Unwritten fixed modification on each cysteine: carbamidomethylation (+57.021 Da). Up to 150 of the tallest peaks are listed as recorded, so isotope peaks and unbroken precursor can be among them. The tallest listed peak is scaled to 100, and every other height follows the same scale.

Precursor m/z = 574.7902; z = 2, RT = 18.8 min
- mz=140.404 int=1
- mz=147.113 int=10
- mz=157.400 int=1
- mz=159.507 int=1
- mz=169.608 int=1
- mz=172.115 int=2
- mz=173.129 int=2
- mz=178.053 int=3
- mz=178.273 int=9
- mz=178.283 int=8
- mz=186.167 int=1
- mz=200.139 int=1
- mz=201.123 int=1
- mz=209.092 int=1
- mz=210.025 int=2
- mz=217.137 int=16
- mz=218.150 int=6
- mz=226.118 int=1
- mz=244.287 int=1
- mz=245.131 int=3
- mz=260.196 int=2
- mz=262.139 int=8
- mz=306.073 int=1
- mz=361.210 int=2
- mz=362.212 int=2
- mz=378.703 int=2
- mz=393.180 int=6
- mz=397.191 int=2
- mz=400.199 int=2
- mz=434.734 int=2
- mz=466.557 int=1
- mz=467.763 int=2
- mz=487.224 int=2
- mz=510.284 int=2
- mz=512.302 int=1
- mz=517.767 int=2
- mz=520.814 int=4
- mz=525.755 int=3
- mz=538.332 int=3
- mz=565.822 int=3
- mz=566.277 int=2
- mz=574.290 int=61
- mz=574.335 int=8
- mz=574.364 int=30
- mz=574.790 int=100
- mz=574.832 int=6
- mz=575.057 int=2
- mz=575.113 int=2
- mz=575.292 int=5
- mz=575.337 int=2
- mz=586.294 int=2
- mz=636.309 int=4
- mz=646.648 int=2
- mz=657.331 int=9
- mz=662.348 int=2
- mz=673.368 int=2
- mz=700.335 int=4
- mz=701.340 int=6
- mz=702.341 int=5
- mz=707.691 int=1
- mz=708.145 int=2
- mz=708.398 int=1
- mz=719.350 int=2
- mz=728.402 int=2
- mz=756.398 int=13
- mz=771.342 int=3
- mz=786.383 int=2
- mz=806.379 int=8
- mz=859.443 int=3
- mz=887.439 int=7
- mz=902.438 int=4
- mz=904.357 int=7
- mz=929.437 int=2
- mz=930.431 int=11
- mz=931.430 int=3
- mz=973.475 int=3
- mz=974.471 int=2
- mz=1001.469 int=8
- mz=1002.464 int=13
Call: RNSEVAVMDK, confident
Modifications: none
Theoretical neutral mass: 1147.5656 Da
Mass error: +0.3 ppm
Backbone bonds with an ion: 6 of 9
Residues whose order the peaks leave open: R1-E4
Ions assigned: 147.113 -> y(1), 262.139 -> y(2), 378.703 -> b(7)++, 393.180 -> y(3), 487.224 -> b(4), 566.277 -> p-NH3++, 574.790 -> p++, 586.294 -> b(5), 657.331 -> b(6), 662.348 -> y(6), 728.402 -> a(7), 756.398 -> b(7), 859.443 -> a(8), 887.439 -> b(8), 974.471 -> a(9), 1002.464 -> b(9)

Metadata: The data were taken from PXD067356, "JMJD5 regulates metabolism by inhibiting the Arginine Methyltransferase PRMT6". Organisms in this study: Homo sapiens and Mus musculus. The study asks how the dioxygenase JMJD5 acts on its targets and identifies arginine hydroxylation of ISY1, which then inhibits PRMT6. These runs analyse ISY1 in the presence of wild-type or catalytically dead JMJD5, in triplicate, presumably to detect the JMJD5-dependent hydroxylation. Conditions of this sample: genotype: JMJD5 catalytically dead mutant. For digestion, trypsin was used. MS2 spectra: HCD, acquired on Orbitrap Fusion Lumos.